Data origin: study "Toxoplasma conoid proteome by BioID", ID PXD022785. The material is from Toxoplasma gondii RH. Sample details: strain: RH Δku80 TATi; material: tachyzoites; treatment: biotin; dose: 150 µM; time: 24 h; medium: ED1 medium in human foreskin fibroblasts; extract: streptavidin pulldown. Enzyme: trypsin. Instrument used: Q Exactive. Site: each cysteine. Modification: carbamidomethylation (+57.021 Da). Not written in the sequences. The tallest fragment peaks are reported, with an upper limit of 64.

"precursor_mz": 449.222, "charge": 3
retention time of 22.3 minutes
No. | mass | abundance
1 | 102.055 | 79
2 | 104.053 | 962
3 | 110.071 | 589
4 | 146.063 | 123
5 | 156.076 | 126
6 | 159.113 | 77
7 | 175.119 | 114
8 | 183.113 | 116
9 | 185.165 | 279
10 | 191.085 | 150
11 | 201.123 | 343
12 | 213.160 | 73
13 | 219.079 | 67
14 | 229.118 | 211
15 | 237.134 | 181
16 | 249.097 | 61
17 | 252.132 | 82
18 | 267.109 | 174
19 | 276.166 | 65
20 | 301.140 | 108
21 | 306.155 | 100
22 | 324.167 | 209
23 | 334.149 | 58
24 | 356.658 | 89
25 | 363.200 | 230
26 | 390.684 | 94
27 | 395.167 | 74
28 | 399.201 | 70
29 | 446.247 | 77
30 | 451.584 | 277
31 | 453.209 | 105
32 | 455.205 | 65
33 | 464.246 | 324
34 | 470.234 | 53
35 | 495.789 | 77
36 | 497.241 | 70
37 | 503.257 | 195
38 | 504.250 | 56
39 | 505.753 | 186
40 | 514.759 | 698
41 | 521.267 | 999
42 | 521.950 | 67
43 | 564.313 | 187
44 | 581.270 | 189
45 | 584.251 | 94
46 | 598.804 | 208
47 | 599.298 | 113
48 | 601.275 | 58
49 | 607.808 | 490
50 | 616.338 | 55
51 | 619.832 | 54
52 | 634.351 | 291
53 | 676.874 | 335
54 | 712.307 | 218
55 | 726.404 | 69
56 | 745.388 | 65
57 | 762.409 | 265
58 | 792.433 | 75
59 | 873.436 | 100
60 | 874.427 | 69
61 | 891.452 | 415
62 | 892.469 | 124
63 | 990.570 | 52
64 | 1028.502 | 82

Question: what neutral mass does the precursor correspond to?
1344.644 Da; that is (m/z − 1.00728) times 3.

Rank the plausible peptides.
* MSVHEQLGTSTR (high)

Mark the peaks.
m/z 521.267: y5
m/z 104.053: M immonium
m/z 514.759: y9^2
m/z 110.071: H immonium
m/z 607.808: y11^2
m/z 891.452: y8
m/z 464.246: y4
m/z 634.351: y6
m/z 762.409: y7
m/z 363.200: y3
m/z 712.307: b6
m/z 324.167: internal SVH
m/z 598.804: y11-H2O^2
m/z 503.257: y5-H2O
m/z 505.753: y9-H2O^2
m/z 237.134: internal VH
m/z 267.109: internal HE
m/z 191.085: a2
m/z 175.119: y1
m/z 599.298: y11-NH3^2
m/z 453.209: internal SVHE
m/z 873.436: y8-H2O
m/z 306.155: internal SVH-H2O
m/z 584.251: b5
m/z 356.658: b6^2
m/z 1028.502: y9
m/z 252.132: y5-H2O^2
m/z 102.055: E immonium
m/z 395.167: internal HEQ
m/z 874.427: y8-NH3
m/z 219.079: b2
m/z 455.205: b4
m/z 745.388: y7-NH3
m/z 276.166: y2
m/z 249.097: internal HE-H2O
m/z 616.338: y6-H2O